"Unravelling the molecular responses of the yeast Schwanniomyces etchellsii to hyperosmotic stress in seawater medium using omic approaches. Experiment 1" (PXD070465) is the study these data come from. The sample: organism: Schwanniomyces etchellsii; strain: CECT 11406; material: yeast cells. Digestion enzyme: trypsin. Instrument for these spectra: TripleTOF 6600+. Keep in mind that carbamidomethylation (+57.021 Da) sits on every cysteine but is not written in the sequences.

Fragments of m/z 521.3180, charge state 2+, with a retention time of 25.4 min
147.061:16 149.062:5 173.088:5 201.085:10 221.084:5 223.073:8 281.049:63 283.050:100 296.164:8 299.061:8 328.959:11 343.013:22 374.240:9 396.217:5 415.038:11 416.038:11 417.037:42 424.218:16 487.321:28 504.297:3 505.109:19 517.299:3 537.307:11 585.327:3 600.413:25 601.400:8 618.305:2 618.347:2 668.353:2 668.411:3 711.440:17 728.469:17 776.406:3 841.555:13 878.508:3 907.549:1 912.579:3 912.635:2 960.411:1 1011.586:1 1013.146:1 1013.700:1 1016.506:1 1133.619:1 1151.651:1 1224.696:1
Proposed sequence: EALQILNLK, probability 0.99
Modifications: none
Molecular formula: C47H84N12O14
Theoretical neutral mass: 1040.6230 Da
Precursor mass error: -1.5 ppm
Intensity explained: 30%
Cleavages seen: 6 of 8
Residues the ladder does not order: N7-K9
Peak annotations: 374.240 y3+, 487.321 y4+, 600.413 y5+, 728.469 y6+, 841.555 y7+, 912.579 y8+, 201.085 b2+, 711.440 y6-NH3+, 296.164 b3-H2O+, 424.218 b4-H2O+, 537.307 b5-H2O+, 878.508 b8-NH3+